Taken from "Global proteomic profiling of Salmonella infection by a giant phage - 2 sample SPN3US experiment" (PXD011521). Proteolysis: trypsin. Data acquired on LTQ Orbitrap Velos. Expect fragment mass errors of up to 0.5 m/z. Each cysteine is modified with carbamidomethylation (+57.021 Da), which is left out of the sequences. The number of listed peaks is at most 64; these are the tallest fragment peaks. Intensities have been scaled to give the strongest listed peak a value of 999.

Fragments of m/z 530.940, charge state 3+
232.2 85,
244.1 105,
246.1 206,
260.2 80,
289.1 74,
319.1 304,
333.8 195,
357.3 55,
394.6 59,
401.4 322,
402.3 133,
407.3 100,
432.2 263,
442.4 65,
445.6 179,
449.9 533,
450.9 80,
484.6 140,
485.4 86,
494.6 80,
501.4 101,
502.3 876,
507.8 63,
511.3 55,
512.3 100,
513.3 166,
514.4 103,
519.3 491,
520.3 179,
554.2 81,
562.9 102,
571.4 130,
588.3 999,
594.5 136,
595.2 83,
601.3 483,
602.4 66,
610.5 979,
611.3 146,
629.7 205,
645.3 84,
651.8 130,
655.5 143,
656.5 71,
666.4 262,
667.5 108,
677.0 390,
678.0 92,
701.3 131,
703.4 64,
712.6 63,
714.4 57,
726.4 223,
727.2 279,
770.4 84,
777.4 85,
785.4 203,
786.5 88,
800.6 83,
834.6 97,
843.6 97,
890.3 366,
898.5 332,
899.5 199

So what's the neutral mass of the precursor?
M = (m/z − 1.00728) × 3 = 1589.798 Da.

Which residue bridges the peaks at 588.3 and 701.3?
gap=113.0; residue=leucine or isoleucine (L/I); residue mass=113.1

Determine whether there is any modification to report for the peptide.
No, nothing to report.

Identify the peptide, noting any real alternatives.
#1 NADSIFELLGELNR, very strong

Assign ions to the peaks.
[(588.3, "y5"), (502.3, "b9²⁺"), (890.3, "b8"), (513.3, "y4-H2O"), (701.3, "y6"), (651.8, "b12²⁺"), (501.4, "b5"), (777.4, "b7"), (289.1, "y2"), (703.4, "y12²⁺")]

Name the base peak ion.
m/z 588.3 is assigned as y5, that is, the last 5 residues (GELNR), charge 1+.

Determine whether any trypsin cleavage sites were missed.
Zero.

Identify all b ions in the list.
b5, b7, b8, b9 and b12.